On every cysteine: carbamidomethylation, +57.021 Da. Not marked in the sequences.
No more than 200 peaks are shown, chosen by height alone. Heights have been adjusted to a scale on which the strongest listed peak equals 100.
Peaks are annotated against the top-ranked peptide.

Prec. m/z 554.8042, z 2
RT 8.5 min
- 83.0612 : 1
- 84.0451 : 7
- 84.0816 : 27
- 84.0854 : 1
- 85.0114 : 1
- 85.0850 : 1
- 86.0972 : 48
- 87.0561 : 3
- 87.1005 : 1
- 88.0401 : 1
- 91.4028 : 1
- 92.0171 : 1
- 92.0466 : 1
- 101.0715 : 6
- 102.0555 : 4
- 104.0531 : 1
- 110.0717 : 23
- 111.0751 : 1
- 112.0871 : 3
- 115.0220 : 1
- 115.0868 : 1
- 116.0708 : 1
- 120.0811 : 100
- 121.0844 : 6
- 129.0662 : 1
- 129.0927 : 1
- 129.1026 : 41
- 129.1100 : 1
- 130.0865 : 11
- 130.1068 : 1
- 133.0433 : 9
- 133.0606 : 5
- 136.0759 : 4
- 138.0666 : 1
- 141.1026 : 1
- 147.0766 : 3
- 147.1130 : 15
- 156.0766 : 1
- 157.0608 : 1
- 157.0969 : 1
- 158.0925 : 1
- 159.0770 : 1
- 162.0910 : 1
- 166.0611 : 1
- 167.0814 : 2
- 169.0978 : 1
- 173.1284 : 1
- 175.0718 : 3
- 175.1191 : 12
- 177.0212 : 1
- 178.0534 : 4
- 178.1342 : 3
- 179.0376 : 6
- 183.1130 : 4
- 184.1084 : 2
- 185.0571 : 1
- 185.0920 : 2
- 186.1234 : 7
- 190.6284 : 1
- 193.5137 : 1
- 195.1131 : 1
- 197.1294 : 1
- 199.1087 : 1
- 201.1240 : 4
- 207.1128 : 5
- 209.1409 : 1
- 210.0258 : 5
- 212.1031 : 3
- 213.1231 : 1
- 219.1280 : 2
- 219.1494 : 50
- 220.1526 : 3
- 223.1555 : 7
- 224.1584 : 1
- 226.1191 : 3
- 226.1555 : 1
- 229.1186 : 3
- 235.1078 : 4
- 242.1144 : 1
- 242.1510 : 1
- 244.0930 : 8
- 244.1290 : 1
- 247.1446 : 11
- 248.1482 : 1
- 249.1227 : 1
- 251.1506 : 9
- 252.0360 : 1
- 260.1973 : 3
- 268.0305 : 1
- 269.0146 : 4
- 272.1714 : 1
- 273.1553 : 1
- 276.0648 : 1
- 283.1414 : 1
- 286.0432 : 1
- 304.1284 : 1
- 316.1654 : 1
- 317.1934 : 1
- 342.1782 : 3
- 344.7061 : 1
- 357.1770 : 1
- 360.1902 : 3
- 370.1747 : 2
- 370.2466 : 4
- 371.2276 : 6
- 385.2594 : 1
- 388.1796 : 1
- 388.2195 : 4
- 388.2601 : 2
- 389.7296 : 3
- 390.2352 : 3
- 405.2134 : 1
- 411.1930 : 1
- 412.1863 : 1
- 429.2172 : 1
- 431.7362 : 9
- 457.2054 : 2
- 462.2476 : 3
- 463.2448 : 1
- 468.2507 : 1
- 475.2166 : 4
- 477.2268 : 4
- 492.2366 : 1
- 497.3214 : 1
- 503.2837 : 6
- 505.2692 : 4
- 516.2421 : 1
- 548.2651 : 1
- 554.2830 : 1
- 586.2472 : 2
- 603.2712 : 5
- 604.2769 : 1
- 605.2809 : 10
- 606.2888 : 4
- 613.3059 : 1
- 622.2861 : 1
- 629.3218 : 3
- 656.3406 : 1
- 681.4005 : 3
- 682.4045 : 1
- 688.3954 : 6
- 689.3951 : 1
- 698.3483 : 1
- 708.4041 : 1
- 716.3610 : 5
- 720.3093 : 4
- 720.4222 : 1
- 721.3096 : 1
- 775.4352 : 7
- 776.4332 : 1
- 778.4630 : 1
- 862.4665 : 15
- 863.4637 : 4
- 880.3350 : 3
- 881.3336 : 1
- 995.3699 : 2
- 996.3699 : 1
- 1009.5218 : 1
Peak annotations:
ion	m/z
y1	147.1130
y2	260.1973
y3	388.2601
y4	503.2837
y6	688.3954
y6 2+	344.7061
y7	775.4352
y7 2+	388.2195
y8	862.4665
y8 2+	431.7362
y9 2+	505.2692
b2	247.1446
y1-H2O	129.1026
y1-NH3	130.0865
y3-H2O	370.2466
y3-NH3	371.2276
b3-H2O	316.1654
a2	219.1494
internal-SS-CO	147.0766
internal-SS-H2O	157.0608
internal-SS	175.0718
internal-GK	186.1234
internal-FS-CO	207.1128
internal-FS	235.1078
internal-QI	242.1510
internal-DQ	244.0930
internal-KD	244.1290
internal-SGK	273.1553
internal-DQI	357.1770
internal-SSGK	360.1902
imm(Q-NH3)	84.0451
imm(K-NH3)	84.0816
imm(L/I)	86.0972
imm(D)	88.0401
imm(Q)	101.0715
imm(F)	120.0811
imm(K-NH3) 13C	85.0850
imm(L/I) 13C	87.1005
imm(F) 13C	121.0844
y1-H2O 13C	130.1068
a2 13C	220.1526
b2 13C	248.1482
y6 13C	689.3951
y7 13C	776.4332
y8 13C	863.4637
First choice: VFSSGKDQIK - confident
Chemical formula: C49H81N13O16 | Intensity explained: 63% | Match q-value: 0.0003

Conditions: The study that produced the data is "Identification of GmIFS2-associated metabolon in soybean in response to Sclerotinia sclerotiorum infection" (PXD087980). Taxonomy: Glycine max. Recorded for this sample: strain: Williams 82; material: stem; genotype: GmIFS2-YFP transgenic; treatment: Sclerotinia sclerotiorum infection; extract: anti-GFP co-immunoprecipitation. The enzyme used for digestion was trypsin. Instrument for these spectra: Q Exactive.